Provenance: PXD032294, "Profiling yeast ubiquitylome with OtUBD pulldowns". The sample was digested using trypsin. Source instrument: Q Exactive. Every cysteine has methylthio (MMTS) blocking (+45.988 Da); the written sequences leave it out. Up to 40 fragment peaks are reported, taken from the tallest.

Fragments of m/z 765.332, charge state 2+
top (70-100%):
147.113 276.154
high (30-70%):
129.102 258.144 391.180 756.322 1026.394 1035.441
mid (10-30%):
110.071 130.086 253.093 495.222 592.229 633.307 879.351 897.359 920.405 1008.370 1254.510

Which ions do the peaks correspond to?
imm H at 110.07 | y(1)-H2O at 129.10 | y(1)-NH3 at 130.09 | y(1) at 147.11 | internal DH at 253.09 | y(2)-H2O at 258.14 | y(2) at 276.15 | y(3) at 391.18 | b(4) at 495.22 | b(5)-H2O at 592.23 | y(5) at 633.31 | precursor-H2O++ at 756.32 | b(8)-H2O at 879.35 | b(8) at 897.36 | y(8) at 920.41 | b(9) at 1026.39 | y(9) at 1035.44 | b(11) at 1254.51

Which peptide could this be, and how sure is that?
1. ELDHDTADEIDEK | 99%

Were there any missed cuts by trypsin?
No missed cleavages.

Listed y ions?
y1, y2, y3, y5, y8 and y9.

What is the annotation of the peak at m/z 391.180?
Peak m/z 391.180 -> y(3): the last 3 residues (DEK), charge 1+.